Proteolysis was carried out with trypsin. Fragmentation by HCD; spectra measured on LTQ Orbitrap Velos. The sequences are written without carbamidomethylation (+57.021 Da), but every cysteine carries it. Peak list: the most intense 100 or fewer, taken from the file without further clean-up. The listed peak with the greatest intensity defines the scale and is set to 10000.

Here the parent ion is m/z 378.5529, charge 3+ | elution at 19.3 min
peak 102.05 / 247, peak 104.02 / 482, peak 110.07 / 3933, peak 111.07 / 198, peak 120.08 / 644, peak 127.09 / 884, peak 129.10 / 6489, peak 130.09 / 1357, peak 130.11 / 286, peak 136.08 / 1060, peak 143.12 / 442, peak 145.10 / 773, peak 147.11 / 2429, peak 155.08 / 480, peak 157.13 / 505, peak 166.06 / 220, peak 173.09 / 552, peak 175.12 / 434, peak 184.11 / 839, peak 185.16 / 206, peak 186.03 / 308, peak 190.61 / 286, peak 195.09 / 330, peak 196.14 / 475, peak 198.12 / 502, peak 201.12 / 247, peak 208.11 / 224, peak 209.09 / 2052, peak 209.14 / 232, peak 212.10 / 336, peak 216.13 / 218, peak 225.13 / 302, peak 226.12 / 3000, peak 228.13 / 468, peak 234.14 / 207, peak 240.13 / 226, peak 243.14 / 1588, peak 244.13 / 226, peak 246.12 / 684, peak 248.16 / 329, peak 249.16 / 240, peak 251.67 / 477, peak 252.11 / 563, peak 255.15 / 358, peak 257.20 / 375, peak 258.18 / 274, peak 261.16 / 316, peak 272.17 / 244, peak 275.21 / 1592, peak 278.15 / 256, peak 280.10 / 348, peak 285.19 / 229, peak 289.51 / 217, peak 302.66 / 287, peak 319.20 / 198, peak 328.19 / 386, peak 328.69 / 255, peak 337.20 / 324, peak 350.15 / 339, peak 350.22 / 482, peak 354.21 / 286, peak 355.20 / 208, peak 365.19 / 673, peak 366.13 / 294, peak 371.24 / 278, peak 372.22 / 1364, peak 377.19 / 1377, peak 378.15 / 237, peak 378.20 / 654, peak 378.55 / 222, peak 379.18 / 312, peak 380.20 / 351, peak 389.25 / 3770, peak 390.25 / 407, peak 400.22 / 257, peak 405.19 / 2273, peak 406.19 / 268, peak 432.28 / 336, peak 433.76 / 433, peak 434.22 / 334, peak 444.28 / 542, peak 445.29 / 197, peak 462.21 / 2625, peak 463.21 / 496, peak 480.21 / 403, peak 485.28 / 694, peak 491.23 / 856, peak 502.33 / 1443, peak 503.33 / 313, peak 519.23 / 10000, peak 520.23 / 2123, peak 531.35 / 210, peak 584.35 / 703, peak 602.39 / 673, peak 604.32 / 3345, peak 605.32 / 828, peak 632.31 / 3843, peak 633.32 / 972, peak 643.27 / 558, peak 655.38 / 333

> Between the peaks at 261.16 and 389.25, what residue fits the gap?
The interval measures 128.09 and matches lysine (K), residue mass 128.09.

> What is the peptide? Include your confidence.
M(ox)GISNILKNK
Posterior probability: 90%

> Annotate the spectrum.
mz,ion
129.10,y(1)-H2O
130.09,y(1)-NH3
130.11,y(1)-H2O iso1
147.11,y(1)
243.14,y(2)-H2O
244.13,y(2)-NH3
251.67,y(4)^2
261.16,y(2)
371.24,y(3)-H2O
372.22,y(3)-NH3
378.55,p^3
389.25,y(3)
390.25,y(3) iso1
502.33,y(4)
632.31,b(6)
633.32,b(6) iso1

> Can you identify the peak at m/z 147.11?
m/z 147.11 is labelled y(1), which refers to the last residue (K), charge 1+.

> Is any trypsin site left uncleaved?
The number of missed sites is 1: after K8.